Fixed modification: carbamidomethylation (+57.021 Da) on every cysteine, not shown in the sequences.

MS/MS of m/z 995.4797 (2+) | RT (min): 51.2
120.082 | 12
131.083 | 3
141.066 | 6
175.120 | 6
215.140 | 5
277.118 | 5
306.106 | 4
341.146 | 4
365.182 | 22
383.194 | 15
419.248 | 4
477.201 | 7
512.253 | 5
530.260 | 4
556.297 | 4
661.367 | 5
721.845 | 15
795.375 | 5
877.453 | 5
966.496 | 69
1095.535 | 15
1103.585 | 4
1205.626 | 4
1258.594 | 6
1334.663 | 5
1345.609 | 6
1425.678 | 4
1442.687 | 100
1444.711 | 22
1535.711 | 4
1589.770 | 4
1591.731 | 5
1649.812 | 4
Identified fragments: y1 at 175.120 | y3 at 419.248 | y4 at 556.297 | y8 at 966.496 | y9 at 1095.535 | y10 at 1258.594 | y11 at 1345.609 | y12 at 1442.687 | y12^2 at 721.845 | y13 at 1589.770 | y13^2 at 795.375 | y12-NH3 at 1425.678 | b4-H2O at 383.194 | b5-H2O at 530.260 | a2 at 215.140 | int. EPN at 341.146 | int. PSYE at 477.201 | F immonium at 120.082
Assignment: ELGTFPSYEPNAQHMLR - secure
Formula: C88H132N24O27S; Monoisotopic mass: 1988.9414 Da; Error: +1.7 ppm; Intensity explained: 73%; Backbone bonds with an ion: 9 of 16; Protein match: Vitamin B12-dependent ribonucleotide reductase (BruAb1_1048, Q57D87); Protein positions: 595-611; Organism: Brucella abortus; Observed mass: 1988.945 Da; Order not shown by the fragments: E1-T4, P10-Q13, M15-L16

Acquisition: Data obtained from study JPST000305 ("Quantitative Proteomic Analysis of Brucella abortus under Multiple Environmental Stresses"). Sample: Brucella abortus. Sample details: strain: 104-M; material: cells. The peptides result from digestion with trypsin. Data acquired on Q Exactive.